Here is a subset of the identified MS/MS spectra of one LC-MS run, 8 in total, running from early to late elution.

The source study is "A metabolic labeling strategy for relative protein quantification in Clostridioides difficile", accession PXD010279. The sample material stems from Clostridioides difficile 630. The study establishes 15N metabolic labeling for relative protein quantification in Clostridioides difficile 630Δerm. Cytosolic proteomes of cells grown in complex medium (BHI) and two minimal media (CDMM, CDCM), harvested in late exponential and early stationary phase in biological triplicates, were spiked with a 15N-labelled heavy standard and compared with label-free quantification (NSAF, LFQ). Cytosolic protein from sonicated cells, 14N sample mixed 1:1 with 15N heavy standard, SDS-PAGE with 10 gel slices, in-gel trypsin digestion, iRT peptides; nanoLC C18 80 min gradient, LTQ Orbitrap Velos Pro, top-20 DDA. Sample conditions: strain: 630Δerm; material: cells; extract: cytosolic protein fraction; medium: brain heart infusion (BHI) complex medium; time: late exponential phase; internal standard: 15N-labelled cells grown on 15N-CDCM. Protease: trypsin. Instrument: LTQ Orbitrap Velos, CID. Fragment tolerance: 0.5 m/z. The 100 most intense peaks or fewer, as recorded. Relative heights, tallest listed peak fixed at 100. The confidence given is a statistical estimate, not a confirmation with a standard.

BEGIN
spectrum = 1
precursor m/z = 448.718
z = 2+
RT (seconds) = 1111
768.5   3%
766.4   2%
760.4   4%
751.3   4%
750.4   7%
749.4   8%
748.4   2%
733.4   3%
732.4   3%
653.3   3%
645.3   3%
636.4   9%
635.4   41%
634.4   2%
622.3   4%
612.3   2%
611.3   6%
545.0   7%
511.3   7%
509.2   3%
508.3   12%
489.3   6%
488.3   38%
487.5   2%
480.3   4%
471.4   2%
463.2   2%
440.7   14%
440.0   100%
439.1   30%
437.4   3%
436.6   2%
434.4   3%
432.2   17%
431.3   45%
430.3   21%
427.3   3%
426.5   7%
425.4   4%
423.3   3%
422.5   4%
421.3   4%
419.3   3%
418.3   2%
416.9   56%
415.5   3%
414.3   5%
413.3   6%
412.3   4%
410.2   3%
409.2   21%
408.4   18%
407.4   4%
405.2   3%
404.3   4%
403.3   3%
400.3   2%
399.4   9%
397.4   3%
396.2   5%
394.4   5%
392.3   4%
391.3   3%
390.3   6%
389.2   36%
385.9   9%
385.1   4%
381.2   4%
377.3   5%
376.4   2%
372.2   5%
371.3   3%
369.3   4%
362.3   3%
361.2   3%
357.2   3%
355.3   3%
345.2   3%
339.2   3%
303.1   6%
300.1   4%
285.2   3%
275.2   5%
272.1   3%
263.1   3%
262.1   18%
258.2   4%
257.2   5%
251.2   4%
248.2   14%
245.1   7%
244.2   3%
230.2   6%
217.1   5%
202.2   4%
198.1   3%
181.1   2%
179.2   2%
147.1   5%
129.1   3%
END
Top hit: M(ox)NFVNQK (near certain, 99%)
Formula: C38H61N11O12S | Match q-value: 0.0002 | Protein match: Riboflavin biosynthesis protein RibD (ribD, Q186Q7) | Precursor neutral mass: 895.421 Da
Peaks accounted for: 147.1 is y1; 275.2 is y2; 389.2 is y3; 488.3 is y4; 635.4 is y5; 749.4 is y6; 262.1 is b2; 409.2 is b3; 508.3 is b4; 622.3 is b5; 257.2 is y2-H2O; 371.3 is y3-H2O; 372.2 is y3-NH3; 245.1 is b2-NH3; 733.4 is b6-NH3; 381.2 is a3; 440.0 is prec-H2O^2; 440.7 is prec-NH3^2; 390.3 is y3 iso1; 410.2 is b3 iso1; 489.3 is y4 iso1; 509.2 is b4 iso1; 636.4 is y5 iso1

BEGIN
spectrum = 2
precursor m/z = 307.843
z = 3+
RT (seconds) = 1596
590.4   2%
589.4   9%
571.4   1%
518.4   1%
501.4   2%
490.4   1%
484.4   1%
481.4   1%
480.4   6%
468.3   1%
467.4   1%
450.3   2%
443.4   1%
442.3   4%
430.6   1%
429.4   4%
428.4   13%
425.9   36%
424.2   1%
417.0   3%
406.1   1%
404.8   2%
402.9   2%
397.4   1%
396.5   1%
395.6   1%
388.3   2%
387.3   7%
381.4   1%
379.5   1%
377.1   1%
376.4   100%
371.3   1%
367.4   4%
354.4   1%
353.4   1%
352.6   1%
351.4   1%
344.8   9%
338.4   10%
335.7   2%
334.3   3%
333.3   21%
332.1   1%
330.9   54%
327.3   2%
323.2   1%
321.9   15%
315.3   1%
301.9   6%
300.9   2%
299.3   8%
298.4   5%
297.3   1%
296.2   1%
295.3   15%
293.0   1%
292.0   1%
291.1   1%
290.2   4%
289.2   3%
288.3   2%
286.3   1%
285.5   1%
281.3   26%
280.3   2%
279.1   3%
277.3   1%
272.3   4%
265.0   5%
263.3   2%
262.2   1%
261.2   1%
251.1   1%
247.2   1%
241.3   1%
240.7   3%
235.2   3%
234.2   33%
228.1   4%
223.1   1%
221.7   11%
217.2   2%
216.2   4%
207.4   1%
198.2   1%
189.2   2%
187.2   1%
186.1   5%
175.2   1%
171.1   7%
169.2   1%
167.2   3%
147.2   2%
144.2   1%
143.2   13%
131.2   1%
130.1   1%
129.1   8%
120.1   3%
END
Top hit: AVRDFVSK (near certain, 99%)
Formula: C41H68N12O12 | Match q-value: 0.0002 | Protein match: Acyl-CoA dehydrogenase, short-chain specific (acdB, Q188I5) | Precursor neutral mass: 920.507 Da
Peaks accounted for: 147.2 is y1; 234.2 is y2; 333.3 is y3; 480.4 is y4; 240.7 is y4^2; 298.4 is y5^2; 376.4 is y6^2; 425.9 is y7^2; 171.1 is b2; 327.3 is b3; 442.3 is b4; 221.7 is b4^2; 589.4 is b5; 295.3 is b5^2; 344.8 is b6^2; 216.2 is y2-H2O; 143.2 is a2; 299.3 is a3; 120.1 is F immonium; 443.4 is b4 iso1; 481.4 is y4 iso1; 590.4 is b5 iso1

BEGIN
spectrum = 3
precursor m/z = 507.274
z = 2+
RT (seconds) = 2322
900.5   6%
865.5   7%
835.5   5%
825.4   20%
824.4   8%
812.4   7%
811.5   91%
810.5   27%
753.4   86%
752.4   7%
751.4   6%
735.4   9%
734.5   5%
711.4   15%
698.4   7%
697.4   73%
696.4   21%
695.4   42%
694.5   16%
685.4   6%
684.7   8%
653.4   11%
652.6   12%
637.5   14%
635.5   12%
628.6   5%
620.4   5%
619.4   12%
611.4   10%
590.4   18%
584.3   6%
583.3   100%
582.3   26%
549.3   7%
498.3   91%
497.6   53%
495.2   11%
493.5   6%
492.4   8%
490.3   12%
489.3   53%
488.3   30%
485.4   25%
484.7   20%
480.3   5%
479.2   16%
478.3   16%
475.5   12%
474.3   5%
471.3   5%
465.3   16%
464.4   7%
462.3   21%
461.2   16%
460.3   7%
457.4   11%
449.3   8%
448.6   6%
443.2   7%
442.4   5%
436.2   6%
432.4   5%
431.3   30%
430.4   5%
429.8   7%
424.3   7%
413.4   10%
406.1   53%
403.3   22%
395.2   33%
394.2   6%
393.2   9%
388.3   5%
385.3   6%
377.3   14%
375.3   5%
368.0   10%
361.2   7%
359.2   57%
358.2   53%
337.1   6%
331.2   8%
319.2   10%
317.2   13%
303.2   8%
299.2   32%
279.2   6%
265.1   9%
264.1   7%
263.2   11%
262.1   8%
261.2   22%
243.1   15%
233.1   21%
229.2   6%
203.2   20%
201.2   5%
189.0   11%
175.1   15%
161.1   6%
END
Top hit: LFYQTVSR (near certain, 99%)
Formula: C47H72N12O13 | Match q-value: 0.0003 | Protein match: Nuclease SbcCD subunit D (sbcD, Q18AP4) | Precursor neutral mass: 1012.533 Da
Peaks accounted for: 175.1 is y1; 361.2 is y3; 462.3 is y4; 590.4 is y5; 753.4 is y6; 377.3 is y6^2; 900.5 is y7; 261.2 is b2; 424.3 is b3; 752.4 is b6; 243.1 is b2-H2O; 734.5 is b6-H2O; 233.1 is a2; 735.4 is b6-NH3 or y6-H2O; 498.3 is prec-H2O^2

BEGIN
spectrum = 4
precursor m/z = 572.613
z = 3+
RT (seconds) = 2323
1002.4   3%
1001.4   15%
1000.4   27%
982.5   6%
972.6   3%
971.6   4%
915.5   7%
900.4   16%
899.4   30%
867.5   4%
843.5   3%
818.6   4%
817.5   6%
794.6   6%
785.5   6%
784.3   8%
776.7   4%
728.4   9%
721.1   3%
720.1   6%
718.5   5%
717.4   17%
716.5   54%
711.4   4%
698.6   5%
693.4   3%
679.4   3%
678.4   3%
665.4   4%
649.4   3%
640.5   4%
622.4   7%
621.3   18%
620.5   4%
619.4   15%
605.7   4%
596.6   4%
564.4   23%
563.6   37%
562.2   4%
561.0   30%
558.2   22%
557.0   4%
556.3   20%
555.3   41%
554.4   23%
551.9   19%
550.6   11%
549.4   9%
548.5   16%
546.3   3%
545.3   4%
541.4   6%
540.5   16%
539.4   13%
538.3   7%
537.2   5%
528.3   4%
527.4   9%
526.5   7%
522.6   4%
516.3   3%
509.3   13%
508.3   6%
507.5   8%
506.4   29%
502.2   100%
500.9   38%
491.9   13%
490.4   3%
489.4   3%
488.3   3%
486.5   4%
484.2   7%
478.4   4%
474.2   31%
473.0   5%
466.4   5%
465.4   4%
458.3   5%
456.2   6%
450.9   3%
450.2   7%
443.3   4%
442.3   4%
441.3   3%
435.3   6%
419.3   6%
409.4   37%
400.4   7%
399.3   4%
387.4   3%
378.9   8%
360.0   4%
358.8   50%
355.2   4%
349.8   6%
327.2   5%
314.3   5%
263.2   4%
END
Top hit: AYRDDYDTPISSGKK (near certain, 99%)
Formula: C74H114N20O27 | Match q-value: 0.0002 | Protein match: Glutamate synthase (aspB1, Q18C58) | Precursor neutral mass: 1714.817 Da
Peaks accounted for: 419.3 is y4; 506.4 is y5; 619.4 is y6; 716.5 is y7; 358.8 is y7^2; 817.5 is y8; 409.4 is y8^2; 548.5 is y10^2; 621.3 is b5; 899.4 is b7; 1000.4 is b8; 500.9 is b8^2; 539.4 is y10-H2O^2; 491.9 is b8-H2O^2; 540.5 is b9-H2O^2; 507.5 is y5 iso1; 620.5 is y6 iso1; 622.4 is b5 iso1; 717.4 is y7 iso1; 818.6 is y8 iso1; 900.4 is b7 iso1; 1001.4 is b8 iso1

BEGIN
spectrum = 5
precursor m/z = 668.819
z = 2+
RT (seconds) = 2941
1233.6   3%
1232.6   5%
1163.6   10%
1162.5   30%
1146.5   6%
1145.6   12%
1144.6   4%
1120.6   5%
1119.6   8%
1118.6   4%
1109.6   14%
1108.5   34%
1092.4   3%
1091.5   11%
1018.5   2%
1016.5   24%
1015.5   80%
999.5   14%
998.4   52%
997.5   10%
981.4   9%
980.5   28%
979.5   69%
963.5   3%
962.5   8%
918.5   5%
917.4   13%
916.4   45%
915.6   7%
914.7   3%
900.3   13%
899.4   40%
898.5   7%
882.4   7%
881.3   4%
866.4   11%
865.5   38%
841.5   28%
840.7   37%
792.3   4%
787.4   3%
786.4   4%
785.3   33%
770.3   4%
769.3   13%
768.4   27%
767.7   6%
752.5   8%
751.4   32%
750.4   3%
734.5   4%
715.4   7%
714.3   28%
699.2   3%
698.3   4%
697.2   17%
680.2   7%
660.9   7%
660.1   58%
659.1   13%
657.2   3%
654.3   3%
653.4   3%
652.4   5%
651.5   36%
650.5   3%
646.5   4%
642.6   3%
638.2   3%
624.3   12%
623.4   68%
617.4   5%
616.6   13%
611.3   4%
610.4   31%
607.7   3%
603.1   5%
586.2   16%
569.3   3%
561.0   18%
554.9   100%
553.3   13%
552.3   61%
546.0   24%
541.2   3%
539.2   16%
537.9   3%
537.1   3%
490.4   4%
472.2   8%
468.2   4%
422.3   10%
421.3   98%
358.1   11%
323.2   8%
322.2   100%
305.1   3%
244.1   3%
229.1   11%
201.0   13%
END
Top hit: DIENNQAMVFR (near certain, 99%)
Formula: C56H89N17O19S | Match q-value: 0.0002 | Protein match: Proline--tRNA ligase 2 (proS2, Q18CD7) | Precursor neutral mass: 1335.623 Da
Peaks accounted for: 322.2 is y2; 421.3 is y3; 552.3 is y4; 623.4 is y5; 751.4 is y6; 865.5 is y7; 979.5 is y8; 1108.5 is y9; 554.9 is y9^2; 229.1 is b2; 358.1 is b3; 472.2 is b4; 586.2 is b5; 714.3 is b6; 785.3 is b7; 916.4 is b8; 1015.5 is b9; 1162.5 is b10; 305.1 is y2-NH3; 734.5 is y6-NH3; 962.5 is y8-NH3; 1091.5 is y9-NH3; 569.3 is b5-NH3; 697.2 is b6-NH3; 768.4 is b7-NH3; 898.5 is b8-H2O; 899.4 is b8-NH3; 997.5 is b9-H2O; 998.4 is b9-NH3; 1145.6 is b10-NH3; 201.0 is a2; 660.1 is prec-H2O^2; 422.3 is y3 iso1; 553.3 is y4 iso1; 624.3 is y5 iso1; 698.3 is b6-NH3 iso1; 715.4 is b6 iso1; 752.5 is y6 iso1; 769.3 is b7-NH3 iso1; 786.4 is b7 iso1; 866.4 is y7 iso1; 900.3 is b8-NH3 iso1; 917.4 is b8 iso1; 963.5 is y8-NH3 iso1; 980.5 is y8 iso1; 999.5 is b9-NH3 iso1; 1016.5 is b9 iso1; 1092.4 is y9-NH3 iso1; 1109.6 is y9 iso1; 1146.5 is b10-NH3 iso1; 1163.6 is b10 iso1

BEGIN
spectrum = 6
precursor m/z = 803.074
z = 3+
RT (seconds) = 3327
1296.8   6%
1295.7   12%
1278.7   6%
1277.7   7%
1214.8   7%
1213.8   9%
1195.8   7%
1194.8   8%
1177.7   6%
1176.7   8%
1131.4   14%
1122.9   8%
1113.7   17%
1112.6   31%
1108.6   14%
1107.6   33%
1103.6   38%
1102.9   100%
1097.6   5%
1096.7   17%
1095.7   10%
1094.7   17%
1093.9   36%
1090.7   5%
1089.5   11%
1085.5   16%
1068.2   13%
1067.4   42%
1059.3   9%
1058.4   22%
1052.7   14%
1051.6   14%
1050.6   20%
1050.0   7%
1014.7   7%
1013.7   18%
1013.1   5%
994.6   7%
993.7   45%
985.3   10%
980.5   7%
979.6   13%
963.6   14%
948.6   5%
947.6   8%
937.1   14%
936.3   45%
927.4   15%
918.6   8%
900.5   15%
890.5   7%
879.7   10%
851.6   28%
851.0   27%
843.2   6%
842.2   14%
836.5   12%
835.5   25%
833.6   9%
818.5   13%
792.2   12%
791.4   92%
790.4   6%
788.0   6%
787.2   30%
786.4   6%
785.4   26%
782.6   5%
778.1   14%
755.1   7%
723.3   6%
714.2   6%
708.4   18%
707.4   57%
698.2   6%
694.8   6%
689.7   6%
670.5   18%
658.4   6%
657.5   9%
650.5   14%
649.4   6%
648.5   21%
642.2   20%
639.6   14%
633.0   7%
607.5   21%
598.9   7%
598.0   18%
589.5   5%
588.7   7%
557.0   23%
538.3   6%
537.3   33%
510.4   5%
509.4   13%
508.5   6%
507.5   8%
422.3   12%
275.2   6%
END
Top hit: TNVNKDDILVTSGSQQGLDFAGK (near certain, 99%)
Formula: C102H167N29O38 | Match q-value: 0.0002 | Protein match: Aminotransferase (CD630_36640, Q181R8) | Precursor neutral mass: 2406.200 Da
Peaks accounted for: 275.2 is y3; 422.3 is y4; 537.3 is y5; 650.5 is y6; 707.4 is y7; 835.5 is y8; 963.6 is y9; 1050.6 is y10; 1107.6 is y11; 1194.8 is y12; 598.0 is y12^2; 1295.7 is y13; 648.5 is y13^2; 1096.7 is y21^2; 900.5 is b8; 1013.7 is b9; 507.5 is b9^2; 1112.6 is b10; 557.0 is b10^2; 1213.8 is b11; 607.5 is b11^2; 787.2 is b15^2; 851.0 is b16^2; 879.7 is b17^2; 936.3 is b18^2; 993.7 is b19^2; 1067.4 is b20^2; 1102.9 is b21^2; 1131.4 is b22^2; 670.5 is b13-H2O^2; 778.1 is b15-H2O^2; 538.3 is y5 iso1; 708.4 is y7 iso1; 836.5 is y8 iso1; 1014.7 is b9 iso1; 1051.6 is y10 iso1; 1108.6 is y11 iso1; 1113.7 is b10 iso1; 1195.8 is y12 iso1; 1214.8 is b11 iso1; 1296.8 is y13 iso1

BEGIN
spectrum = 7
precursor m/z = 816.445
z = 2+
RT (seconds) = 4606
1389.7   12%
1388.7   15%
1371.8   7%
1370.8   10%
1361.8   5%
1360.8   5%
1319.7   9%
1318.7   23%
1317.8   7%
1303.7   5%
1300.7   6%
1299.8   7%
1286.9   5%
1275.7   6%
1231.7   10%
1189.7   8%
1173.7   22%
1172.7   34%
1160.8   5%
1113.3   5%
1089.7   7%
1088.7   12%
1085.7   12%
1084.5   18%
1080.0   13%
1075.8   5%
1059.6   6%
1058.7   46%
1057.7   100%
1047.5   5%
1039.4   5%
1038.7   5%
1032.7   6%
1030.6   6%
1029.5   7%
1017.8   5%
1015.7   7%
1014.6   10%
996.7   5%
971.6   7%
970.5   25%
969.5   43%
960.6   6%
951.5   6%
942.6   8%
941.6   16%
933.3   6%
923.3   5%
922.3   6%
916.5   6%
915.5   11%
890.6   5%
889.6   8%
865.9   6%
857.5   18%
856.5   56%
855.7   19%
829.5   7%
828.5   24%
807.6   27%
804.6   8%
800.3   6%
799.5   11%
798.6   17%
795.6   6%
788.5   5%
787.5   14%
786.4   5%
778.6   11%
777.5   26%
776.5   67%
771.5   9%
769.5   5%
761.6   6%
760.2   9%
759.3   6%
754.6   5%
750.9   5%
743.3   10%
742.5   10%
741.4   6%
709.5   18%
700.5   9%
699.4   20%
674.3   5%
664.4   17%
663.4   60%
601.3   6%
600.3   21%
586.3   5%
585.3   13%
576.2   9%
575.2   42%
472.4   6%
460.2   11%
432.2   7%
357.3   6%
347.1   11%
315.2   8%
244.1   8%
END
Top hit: TGLGNTFLGWIDLPK (near certain, 99%)
Formula: C77H118N18O21 | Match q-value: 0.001 | Protein match: Glucose-6-phosphate isomerase (pgi, Q180C9) | Precursor neutral mass: 1630.875 Da
Peaks accounted for: 357.3 is y3; 472.4 is y4; 585.3 is y5; 771.5 is y6; 828.5 is y7; 941.6 is y8; 1088.7 is y9; 1189.7 is y10; 1303.7 is y11; 1047.5 is b10; 1160.8 is b11; 1275.7 is b12; 1388.7 is b13; 1172.7 is y10-NH3; 674.3 is b7-NH3; 786.4 is b8-H2O; 787.5 is b8-NH3; 1029.5 is b10-H2O; 1370.8 is b13-H2O; 244.1 is y2 or a3; 807.6 is prec-H2O^2; 586.3 is y5 iso1; 788.5 is b8-NH3 iso1; 829.5 is y7 iso1; 942.6 is y8 iso1; 1089.7 is y9 iso1; 1173.7 is y10-NH3 iso1; 1389.7 is b13 iso1

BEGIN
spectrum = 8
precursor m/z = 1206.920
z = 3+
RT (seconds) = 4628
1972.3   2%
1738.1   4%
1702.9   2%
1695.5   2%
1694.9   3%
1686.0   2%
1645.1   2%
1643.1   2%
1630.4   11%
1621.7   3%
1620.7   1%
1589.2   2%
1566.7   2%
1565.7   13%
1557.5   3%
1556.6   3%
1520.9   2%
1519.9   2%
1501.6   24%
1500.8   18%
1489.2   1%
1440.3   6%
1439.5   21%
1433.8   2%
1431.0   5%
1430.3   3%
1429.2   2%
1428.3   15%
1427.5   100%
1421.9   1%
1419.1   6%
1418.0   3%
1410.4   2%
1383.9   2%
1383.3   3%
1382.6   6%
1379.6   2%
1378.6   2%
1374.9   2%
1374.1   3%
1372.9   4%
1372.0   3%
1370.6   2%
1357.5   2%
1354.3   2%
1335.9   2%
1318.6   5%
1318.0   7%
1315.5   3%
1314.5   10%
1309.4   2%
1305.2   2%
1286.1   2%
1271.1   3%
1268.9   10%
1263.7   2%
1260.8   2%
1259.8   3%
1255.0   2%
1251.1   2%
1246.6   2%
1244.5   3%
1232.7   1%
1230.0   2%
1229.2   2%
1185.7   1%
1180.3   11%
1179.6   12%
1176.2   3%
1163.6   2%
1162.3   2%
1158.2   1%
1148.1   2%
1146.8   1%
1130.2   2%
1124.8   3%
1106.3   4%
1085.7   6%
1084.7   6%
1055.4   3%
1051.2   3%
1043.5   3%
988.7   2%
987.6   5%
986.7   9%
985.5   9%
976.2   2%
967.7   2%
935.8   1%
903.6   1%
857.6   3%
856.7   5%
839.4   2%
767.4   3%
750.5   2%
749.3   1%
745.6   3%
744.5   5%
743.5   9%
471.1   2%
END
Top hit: TMEEEFPEGLVFTHPEGGLFTWVELPSNLNAK (very likely, 90%)
Formula: C166H244N38O51S | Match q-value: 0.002 | Protein match: Aminotransferase (CD630_36640, Q181R8) | Precursor neutral mass: 3617.738 Da
Peaks accounted for: 743.5 is y7; 856.7 is y8; 985.5 is y9; 1084.7 is y10; 1372.0 is y12; 986.7 is y18^2; 1055.4 is y19^2; 1378.6 is y25^2; 767.4 is b6; 1051.2 is b19^2; 1124.8 is b20^2; 1318.0 is b23^2; 1244.5 is b11-H2O; 1500.8 is y13-H2O or y27^2; 744.5 is y7 iso1; 857.6 is y8 iso1